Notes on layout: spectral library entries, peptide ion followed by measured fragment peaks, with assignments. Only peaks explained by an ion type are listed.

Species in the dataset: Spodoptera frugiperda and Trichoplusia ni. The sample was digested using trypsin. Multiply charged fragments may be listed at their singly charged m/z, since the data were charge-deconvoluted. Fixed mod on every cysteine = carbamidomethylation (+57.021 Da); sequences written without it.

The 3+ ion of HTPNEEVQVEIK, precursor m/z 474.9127
110.072	864	immonium H
129.102	999	y1-H2O
130.086	567	y1-NH3
147.113	978	y1
239.114	967	b2
260.197	617	y2
339.166	236	internal-EVQ-H2O
341.146	280	internal-PNE
357.175	249	internal-EVQ
371.229	352	y3-H2O
389.241	159	y3
450.208	361	b4
470.189	361	internal-PNEE
488.308	353	y4
561.238	289	b5-H2O
579.252	420	b5
598.356	242	y5-H2O
599.342	379	y5-NH3
616.367	235	y5
708.294	368	b6
Confidence: 99%

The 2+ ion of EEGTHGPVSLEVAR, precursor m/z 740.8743
110.071	525	immonium H
175.119	234	y1
195.088	155	internal-HG
197.128	58	internal-PV
231.097	42	a2
239.114	47	internal-TH
241.081	64	b2-H2O
246.156	52	y2
266.149	59	internal-PVS-H2O
284.160	50	internal-PVS
296.135	41	internal-GTH
345.224	123	y3
474.266	40	y4
526.224	78	a5
536.209	167	b5-H2O
554.219	80	b5
587.349	44	y5
593.225	84	b6-H2O
674.382	140	y6
870.502	562	y8
927.524	999	y9
1064.584	566	y10
1222.654	85	y12
1480.733	258	prec
Confidence: 99%

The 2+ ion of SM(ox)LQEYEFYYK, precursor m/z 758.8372
120.081	631	immonium F
129.102	781	y1-H2O
130.086	509	y1-NH3
136.076	924	immonium Y
147.113	986	y1
171.076	274	b2-CH4SO
235.075	999	b2
310.176	410	y2
348.159	226	b3
371.192	109	internal-LQE
440.182	171	internal-YEF
473.242	265	y3
620.310	247	y4
912.415	218	y6
1041.461	269	y7
1152.494	223	y8-NH3
1169.519	118	y8
1282.593	209	y9
Confidence: 99%